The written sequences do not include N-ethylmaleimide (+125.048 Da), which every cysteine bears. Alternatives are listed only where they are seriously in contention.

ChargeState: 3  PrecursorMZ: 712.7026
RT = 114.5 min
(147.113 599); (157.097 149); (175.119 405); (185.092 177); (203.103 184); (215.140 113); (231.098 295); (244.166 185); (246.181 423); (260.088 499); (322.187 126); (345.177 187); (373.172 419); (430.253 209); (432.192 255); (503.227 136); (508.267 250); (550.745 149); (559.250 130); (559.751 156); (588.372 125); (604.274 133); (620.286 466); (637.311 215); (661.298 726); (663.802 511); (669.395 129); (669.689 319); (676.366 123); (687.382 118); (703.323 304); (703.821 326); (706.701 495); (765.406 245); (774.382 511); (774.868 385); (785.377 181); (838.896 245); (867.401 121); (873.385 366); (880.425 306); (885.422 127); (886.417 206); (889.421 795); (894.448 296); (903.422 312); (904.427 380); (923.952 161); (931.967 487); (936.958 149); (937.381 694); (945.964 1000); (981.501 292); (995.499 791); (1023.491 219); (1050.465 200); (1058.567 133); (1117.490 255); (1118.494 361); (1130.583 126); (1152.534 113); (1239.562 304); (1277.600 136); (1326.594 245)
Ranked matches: {"ERDAAIETIYDRDQTIVK": "probable, 90%"}
Modifications: none; Calculated monoisotopic mass: 2135.0859 Da; Matched intensity: 33%; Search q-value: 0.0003; From protein: Dynactin subunit 1 (DCTN1-p150, P13496); Species: Drosophila melanogaster; Neutral mass: 2135.086 Da
Fragment annotation: [(147.113, "y1"), (246.181, "y2"), (588.372, "y5"), (430.253, "y7 2+"), (676.366, "y11 2+"), (669.689, "y17 3+"), (785.377, "b7"), (1277.600, "b11"), (774.868, "b13 2+"), (838.896, "b14 2+"), (889.421, "b15 2+"), (945.964, "b16 2+"), (995.499, "b17 2+"), (981.501, "b9-H2O"), (936.958, "b16-H2O 2+"), (706.701, "precursor-H2O 3+")]
Probably mixed in: TEVQHYSGTNIELGTACGK, charge 3, m/z 711.67; its peaks: b2 231.098, y3 432.192, y4 503.227, y5 604.274, y6 661.298, y7 774.382, y8 903.422, b10 1117.490

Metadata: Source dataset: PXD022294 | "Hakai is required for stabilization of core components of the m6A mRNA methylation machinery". Sampled organism(s): Drosophila melanogaster. The sample: strain: S2R+; material: cells; genotype: control knockdown (lacZ dsRNA). For digestion, trypsin was used. Fragment spectra were generated by HCD and measured on Q Exactive Plus.